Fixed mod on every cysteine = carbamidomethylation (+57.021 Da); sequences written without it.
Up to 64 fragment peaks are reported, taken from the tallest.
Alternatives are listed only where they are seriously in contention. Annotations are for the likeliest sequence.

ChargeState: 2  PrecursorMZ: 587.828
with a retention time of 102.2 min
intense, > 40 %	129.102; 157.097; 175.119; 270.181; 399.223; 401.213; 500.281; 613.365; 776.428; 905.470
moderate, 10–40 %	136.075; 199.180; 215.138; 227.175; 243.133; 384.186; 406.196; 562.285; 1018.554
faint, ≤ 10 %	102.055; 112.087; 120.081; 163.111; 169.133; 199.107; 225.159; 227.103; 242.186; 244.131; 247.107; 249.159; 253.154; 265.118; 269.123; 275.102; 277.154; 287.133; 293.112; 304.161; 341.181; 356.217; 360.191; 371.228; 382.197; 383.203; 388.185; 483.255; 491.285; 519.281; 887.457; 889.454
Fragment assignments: immonium E at 102.055, immonium R-NH3 at 112.087, a1 at 129.102, immonium Y at 136.075, b1 at 157.097, y1 at 175.119, PE-CO internal at 199.107, IE-CO internal at 215.138, PE internal at 227.103, a2 at 242.186, IE internal at 243.133, YL-CO internal at 249.159, EY-CO internal at 265.118, b2 at 270.181, EY-H2O internal at 275.102, YL internal at 277.154, y2-NH3 at 287.133, EY internal at 293.112, y2 at 304.161, a3 at 371.228, y3-H2O at 383.203, y3-NH3 at 384.186, IEY-H2O internal at 388.185, b3 at 399.223, y3 at 401.213, IEY internal at 406.196, y4-NH3 at 483.255, y4 at 500.281, IEYL internal at 519.281, b4 at 562.285, y5 at 613.365, y6 at 776.428, y7-H2O at 887.457, y7 at 905.470, y8 at 1018.554
Assignment: [Carbamyl]-IIEYLVPER (confident)
Modifications: carbamylation on the N-terminus
Elemental formula: C54H87N13O16
Cleavages seen: 8 of 8
Protein: Formimidoyltransferase-cyclodeaminase (FTCD, O95954)
Position in protein: 321-329
Species: Homo sapiens
Order taken from the database: none

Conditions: The biological material was derived from Homo sapiens. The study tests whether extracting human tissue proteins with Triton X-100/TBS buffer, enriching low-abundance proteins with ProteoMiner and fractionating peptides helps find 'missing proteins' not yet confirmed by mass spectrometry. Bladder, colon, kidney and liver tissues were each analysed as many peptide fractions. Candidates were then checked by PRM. Peptides were produced with trypsin as the protease. Peptides were fragmented with HCD.